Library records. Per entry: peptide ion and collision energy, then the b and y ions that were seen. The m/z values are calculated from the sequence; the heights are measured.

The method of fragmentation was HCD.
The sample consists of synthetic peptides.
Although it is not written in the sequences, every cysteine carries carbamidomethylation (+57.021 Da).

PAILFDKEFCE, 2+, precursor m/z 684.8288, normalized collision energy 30
[
1271.60=8.0 "y10"
1221.60=1.0 "b10"
1200.56=14.0 "y9"
1087.48=29.0 "y8"
1061.57=6.0 "b9"
974.39=36.0 "y7"
914.50=5.0 "b8"
827.32=21.0 "y6"
785.46=1.0 "b7"
712.30=10.0 "y5"
657.36=5.0 "b6"
611.30=3.0 "b10 2+"
542.33=7.0 "b5"
455.16=4.0 "y3"
395.27=16.0 "b4"
308.09=23.0 "y2"
282.18=71.0 "b3"
169.10=100.0 "b2"
148.06=9.0 "y1"
]

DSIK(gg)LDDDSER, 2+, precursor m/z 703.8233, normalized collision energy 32
[
1204.58=3.0 "y9"
1091.50=46.0 "y8"
849.36=100.0 "y7"
736.27=61.0 "y6"
671.37=2.0 "b5"
646.31=2.0 "y10 2+"
621.25=19.0 "y5"
602.79=10.0 "y9 2+"
558.29=5.0 "b4"
546.25=24.0 "y8 2+"
506.22=14.0 "y4"
391.19=14.0 "y3"
316.15=2.0 "b3"
304.16=2.0 "y2"
203.07=6.0 "b2"
175.12=7.0 "y1"
]

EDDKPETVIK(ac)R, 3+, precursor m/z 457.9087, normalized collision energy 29
[
884.52=7.0 "y7"
815.34=1.0 "b7"
787.47=2.0 "y6"
658.42=9.0 "y5"
621.84=3.0 "y10 2+"
564.32=2.0 "y9 2+"
557.38=20.0 "y4"
506.81=2.0 "y8 2+"
458.31=100.0 "y3"
442.76=4.0 "y7 2+"
345.22=29.0 "y2"
279.19=3.0 "y4 2+"
229.66=7.0 "y3 2+"
175.12=10.0 "y1"
]

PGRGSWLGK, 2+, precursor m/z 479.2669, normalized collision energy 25
[
860.47=3.0 "y8"
811.42=52.0 "b8"
754.40=100.0 "b7"
647.35=5.0 "y6"
641.32=29.0 "b6"
455.24=3.0 "b5"
430.74=4.0 "y8 2+"
406.21=6.0 "b8 2+"
377.70=14.0 "b7 2+"
321.16=6.0 "b6 2+"
317.22=17.0 "y3"
311.18=5.0 "b3"
204.13=80.0 "y2"
155.08=3.0 "b2"
147.11=58.0 "y1"
]

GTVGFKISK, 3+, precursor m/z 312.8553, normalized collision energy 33
[
679.41=62.0 "y6"
622.39=10.0 "y5"
475.32=50.0 "y4"
389.74=8.0 "y7 2+"
347.23=64.0 "y3"
340.21=35.0 "y6 2+"
311.70=14.0 "y5 2+"
258.14=2.0 "b3"
238.17=4.0 "y4 2+"
234.14=100.0 "y2"
159.08=24.0 "b2"
147.11=46.0 "y1"
]

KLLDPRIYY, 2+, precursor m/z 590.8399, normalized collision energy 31
[
1052.58=11.0 "y8"
939.49=10.0 "y7"
826.41=3.0 "y6"
711.38=100.0 "y5"
470.30=9.0 "b4"
355.27=2.0 "b3"
242.19=3.0 "b2"
182.08=1.0 "y1"
]

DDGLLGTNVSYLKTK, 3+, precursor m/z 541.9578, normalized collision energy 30
[
1110.62=24.0 "y10"
1053.59=10.0 "y9"
952.55=18.0 "y8"
838.50=21.0 "y7"
754.92=16.0 "y14 2+"
739.43=77.0 "y6"
697.41=31.0 "y13 2+"
668.90=5.0 "y12 2+"
612.35=100.0 "y11 2+"
555.81=84.0 "y10 2+"
527.30=14.0 "y9 2+"
489.34=7.0 "y4"
476.78=11.0 "y8 2+"
401.17=18.0 "b4"
376.26=12.0 "y3"
288.08=88.0 "b3"
248.16=17.0 "y2"
231.06=53.0 "b2"
147.11=27.0 "y1"
]